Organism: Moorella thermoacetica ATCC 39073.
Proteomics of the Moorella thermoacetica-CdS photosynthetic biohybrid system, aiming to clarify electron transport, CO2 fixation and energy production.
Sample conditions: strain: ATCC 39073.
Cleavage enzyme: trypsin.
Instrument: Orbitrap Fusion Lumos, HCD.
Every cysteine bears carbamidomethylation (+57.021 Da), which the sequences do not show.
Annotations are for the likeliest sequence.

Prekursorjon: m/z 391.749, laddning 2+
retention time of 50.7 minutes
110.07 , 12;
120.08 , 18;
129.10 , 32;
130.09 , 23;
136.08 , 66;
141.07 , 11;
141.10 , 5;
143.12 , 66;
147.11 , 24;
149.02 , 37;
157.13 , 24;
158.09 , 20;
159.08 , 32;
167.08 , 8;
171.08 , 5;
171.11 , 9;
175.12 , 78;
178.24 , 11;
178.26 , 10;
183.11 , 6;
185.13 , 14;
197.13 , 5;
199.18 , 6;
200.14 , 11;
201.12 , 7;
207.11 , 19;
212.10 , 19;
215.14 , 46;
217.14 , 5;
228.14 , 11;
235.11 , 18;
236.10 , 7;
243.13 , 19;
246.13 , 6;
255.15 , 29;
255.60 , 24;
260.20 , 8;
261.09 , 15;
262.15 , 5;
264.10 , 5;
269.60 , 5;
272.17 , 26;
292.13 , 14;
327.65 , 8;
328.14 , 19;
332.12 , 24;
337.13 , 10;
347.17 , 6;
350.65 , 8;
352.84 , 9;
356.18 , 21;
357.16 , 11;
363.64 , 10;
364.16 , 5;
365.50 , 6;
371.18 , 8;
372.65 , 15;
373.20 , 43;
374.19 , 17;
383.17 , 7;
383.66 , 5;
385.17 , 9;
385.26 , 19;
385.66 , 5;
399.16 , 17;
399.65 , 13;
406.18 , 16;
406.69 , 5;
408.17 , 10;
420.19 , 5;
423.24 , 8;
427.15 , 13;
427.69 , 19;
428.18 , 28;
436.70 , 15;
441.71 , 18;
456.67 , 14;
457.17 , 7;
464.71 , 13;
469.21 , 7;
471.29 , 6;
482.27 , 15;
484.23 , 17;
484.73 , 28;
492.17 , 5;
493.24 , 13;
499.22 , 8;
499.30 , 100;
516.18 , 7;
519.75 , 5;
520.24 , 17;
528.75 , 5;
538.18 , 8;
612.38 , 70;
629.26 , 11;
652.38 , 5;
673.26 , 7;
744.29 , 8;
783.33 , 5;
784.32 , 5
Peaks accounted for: 143.12 = a2 | 158.09 = y1-17 | 171.11 = b2 | 175.12 = y1 | 255.15 = y2-17 | 272.17 = y2 | 385.26 = y3 | 482.27 = y4-17 | 499.30 = y4 | 612.38 = y5
Candidates:
* GLINIPR [95%]
PTMs: none | Backbone bonds with an ion: 5 of 6 | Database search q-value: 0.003 | Protein match: DNA topoisomerase I (Moth_0675, Q2RKN9) | Location: 989-995 | Species: Moorella thermoacetica | Neutral mass: 781.483 Da